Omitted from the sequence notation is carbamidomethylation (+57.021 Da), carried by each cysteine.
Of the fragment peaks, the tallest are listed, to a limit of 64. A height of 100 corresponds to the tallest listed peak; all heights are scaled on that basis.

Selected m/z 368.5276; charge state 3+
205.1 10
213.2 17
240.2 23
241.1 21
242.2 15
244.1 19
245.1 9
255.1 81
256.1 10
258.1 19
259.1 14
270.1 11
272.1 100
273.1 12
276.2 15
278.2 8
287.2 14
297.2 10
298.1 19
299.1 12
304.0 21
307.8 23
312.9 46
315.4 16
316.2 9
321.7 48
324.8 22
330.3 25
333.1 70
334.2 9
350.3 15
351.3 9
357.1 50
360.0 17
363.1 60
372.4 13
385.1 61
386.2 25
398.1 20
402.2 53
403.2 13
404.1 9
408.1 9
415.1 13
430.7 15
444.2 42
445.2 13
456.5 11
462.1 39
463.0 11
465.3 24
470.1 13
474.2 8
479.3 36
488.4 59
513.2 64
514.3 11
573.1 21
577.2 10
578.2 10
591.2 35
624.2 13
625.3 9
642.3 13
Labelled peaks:
244.1: a2
258.1: y2-H2O or b6+++
272.1: b2
276.2: y2
321.7: b5++
333.1: y3
357.1: a3
385.1: b3
462.1: y4
463.0: y4 13C
479.3: b8++
513.2: b4
514.3: b4 13C
591.2: y5
642.3: b5
Peptide: DRLKEEGEK - confident
Elemental formula: C45H78N14O18; Error: -0.8 ppm; Matched intensity: 38%; Taxon: Bacillus subtilis; Observed mass: 1102.561 Da; Order not shown by the fragments: D1-R2

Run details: Organism: Bacillus subtilis subsp. subtilis NCIB 3610 = ATCC 6051 = DSM 10. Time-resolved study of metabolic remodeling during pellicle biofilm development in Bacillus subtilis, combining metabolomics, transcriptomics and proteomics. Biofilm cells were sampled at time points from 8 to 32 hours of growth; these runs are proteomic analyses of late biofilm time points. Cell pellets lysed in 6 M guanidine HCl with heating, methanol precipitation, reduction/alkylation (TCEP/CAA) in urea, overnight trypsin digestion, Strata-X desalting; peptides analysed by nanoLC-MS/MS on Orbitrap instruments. Conditions of this sample: strain: NCIB 3610; material: pellicle biofilm cells; time: 32 h. Proteins were digested with trypsin. Fragmentation = HCD. Fragment masses are of low resolution, good to about 0.5 m/z.